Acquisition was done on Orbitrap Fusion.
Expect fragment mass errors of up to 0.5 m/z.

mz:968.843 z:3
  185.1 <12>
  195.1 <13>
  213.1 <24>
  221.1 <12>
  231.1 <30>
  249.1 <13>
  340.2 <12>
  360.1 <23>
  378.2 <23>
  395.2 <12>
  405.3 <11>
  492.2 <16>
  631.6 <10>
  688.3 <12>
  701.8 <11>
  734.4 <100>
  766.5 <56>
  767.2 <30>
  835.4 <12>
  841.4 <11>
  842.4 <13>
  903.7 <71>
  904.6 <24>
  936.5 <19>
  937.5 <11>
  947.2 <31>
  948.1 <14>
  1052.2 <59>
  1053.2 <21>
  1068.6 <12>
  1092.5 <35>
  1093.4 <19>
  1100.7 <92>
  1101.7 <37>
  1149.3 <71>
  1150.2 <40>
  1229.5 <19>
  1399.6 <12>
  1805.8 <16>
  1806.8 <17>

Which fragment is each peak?
221.1: a2, 231.1: b2-H2O, 249.1: b2, 340.2: y3, 378.2: b3-H2O, 631.6: y18^3 or y5, 688.3: y6, 701.8: y20^3, 734.4: y21^3, 766.5: y22^3, 835.4: y7, 903.7: y17^2, 936.5: y8, 937.5: y8 13C, 947.2: y18^2, 1052.2: y20^2, 1092.5: y10, 1093.4: y10 13C, 1100.7: y21^2, 1149.3: y22^2, 1229.5: y11, 1399.6: y13, 1805.8: y17, 1806.8: y17 13C

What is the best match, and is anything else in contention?
FTFPDPPPLSPPVLGLHGVTFGYQGQK(+8)
Est. probability: 99%

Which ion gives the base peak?
m/z 734.4 = y21^3; the last 21 residues (PPLSPPVLGLHGVTFGYQGQK), charge 3+.

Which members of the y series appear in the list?
y3, y6, y7, y8, y10, y11, y13, y17, y18, y20, y21 and y22.